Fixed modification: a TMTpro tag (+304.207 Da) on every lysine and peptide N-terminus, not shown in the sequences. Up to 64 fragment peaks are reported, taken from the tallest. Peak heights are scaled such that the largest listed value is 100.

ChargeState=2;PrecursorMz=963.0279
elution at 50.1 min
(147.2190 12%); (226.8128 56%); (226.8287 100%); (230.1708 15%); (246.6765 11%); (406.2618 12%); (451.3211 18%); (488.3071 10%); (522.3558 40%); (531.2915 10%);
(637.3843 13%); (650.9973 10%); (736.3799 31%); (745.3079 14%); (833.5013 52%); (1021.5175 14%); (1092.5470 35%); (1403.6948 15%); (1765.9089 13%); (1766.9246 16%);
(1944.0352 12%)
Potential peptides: {"TQSDIDGAPVDAK": "99%"}
Molecular formula: C70[13C]14H139N17[15N]4O29 | Intensity explained: 45% | Protein match: Lipoprotein (Bd2531, Q6MK79) | Residues: 57-69 | Protein's organism: Bdellovibrio bacteriovorus | Order not fixed by the main ion series: Q2-D4, I5-G7, P9-V10
Peak assignments: b1+ (406.26); y1+ (451.32); y2+ (522.36); y3+ (637.38); b4+ (736.38); y5+ (833.50); b7+ (1021.52); b8+ (1092.55); b11+ (1403.69)

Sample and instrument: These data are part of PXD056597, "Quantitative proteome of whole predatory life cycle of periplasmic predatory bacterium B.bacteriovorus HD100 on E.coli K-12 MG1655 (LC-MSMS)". organism=Bdellovibrio bacteriovorus HD100. Sample details: strain: HD100 and K-12 MG1655; material: cell pellet; genotype: wild type; medium: Ca/HEPES buffer. Peptides were generated by digestion with trypsin. Instrument used: Orbitrap Fusion Lumos.